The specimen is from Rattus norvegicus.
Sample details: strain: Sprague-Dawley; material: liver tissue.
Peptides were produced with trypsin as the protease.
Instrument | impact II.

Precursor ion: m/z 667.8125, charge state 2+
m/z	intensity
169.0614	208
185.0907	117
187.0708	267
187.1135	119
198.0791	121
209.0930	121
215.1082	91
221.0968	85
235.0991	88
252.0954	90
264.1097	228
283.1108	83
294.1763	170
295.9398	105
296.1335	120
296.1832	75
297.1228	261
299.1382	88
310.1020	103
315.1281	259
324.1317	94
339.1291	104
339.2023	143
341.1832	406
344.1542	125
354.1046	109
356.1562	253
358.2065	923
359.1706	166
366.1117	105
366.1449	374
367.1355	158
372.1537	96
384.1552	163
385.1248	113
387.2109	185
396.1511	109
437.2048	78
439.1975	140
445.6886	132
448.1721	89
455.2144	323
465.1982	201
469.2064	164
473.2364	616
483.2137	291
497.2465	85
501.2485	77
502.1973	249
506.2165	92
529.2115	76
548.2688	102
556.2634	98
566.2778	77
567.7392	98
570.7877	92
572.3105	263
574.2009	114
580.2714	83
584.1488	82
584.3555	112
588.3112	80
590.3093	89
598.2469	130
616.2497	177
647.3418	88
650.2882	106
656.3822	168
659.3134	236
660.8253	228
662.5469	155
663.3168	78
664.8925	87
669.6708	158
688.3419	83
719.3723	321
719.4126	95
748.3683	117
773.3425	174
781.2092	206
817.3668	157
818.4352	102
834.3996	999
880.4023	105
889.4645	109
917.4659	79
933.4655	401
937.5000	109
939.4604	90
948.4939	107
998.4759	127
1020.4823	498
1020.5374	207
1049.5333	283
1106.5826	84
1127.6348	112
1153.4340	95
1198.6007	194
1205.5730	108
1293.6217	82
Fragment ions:
- 358.2065: y3 +PNK
- 473.2364: y4 +D
- 572.3105: y5 +V
- 719.3723: y6 +F
- 834.3996: y7 +D
- 933.4655: y8 +V
- 1020.4823: y9 +S
- 1205.5730: y11 +GQ
- 187.0708: b2 +EG
- 315.1281: b3 +Q
- 616.2497: b6 +SVD
- 341.1832: y3-NH3
- 817.3668: y7-NH3
- 566.2778: y10-NH3(2+)
- 169.0614: b2-H2O
- 297.1228: b3-H2O
- 384.1552: b4-H2O
- 483.2137: b5-H2O
- 598.2469: b6-H2O
Candidates, best first:
#1 EGQSVDFVDPNK (99%)
Formula: C57H87N15O22 | Theoretical neutral mass: 1333.6150 Da | Mass error: -3.4 ppm | Intensity explained: 38% | Bond coverage: 9 of 11 | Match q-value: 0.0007 | Protein: Carbamoyl-phosphate synthase [ammonia], mitochondrial (Cps1, P07756) | Observed mass: 1333.610 Da | Peptide ends: one end was not made by the enzyme | Residues whose order the peaks leave open: P10-K12